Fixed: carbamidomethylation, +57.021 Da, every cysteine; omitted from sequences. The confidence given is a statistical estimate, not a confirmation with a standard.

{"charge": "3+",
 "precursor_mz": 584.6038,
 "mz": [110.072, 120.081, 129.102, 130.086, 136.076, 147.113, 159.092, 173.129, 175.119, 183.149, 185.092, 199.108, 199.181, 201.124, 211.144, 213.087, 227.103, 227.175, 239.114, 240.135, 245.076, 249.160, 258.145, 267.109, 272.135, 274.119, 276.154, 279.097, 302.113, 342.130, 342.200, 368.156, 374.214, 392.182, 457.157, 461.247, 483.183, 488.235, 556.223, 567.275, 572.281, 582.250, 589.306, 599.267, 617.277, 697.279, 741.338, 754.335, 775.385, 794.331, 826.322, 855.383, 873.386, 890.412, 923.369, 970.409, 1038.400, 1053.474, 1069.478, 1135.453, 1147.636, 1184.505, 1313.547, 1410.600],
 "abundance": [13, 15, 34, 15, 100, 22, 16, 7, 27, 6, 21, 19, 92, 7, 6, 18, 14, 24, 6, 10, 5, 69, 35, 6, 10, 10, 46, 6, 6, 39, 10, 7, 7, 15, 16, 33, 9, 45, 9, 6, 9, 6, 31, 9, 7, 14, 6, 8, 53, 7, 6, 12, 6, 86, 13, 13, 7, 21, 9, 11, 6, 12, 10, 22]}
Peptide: LLDPEDVDTHEPDEK
Posterior probability: 99%
Modified residues: none
Chemical formula: C74H114N18O31
Calculated monoisotopic mass: 1750.7897 Da
Mass error: -0.1 ppm
Backbone bonds with an ion: 12 of 14
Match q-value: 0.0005
Stretches of unproven order: P12-D13
Ion assignments: 110.072 imm H, 129.102 y1-H2O, 130.086 y1-NH3, 147.113 y1, 199.181 a2, 227.175 b2, 258.145 y2-H2O, 276.154 y2, 342.130 internal-DPE, 342.200 b3, 368.156 internal-THE, 457.157 internal-DPED, 483.183 internal-DTHE, 488.235 y4, 556.223 internal-PEDVD, 599.267 y5-H2O, 617.277 y5, 754.335 y6, 855.383 y7, 970.409 y8, 1069.478 y9, 1184.505 y10, 1313.547 y11, 1410.600 y12

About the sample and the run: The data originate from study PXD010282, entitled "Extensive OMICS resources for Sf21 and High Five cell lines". Species in the dataset: Spodoptera frugiperda and Trichoplusia ni. Sample conditions: strain: Sf21; material: cells; extract: tryptic peptides, high pH reversed-phase prefractionated; method: MaxQuant Andromeda peak list, HCD FTMS. Protease used: trypsin. Fragment peaks have been charge-reduced to 1+ wherever their charge could be determined.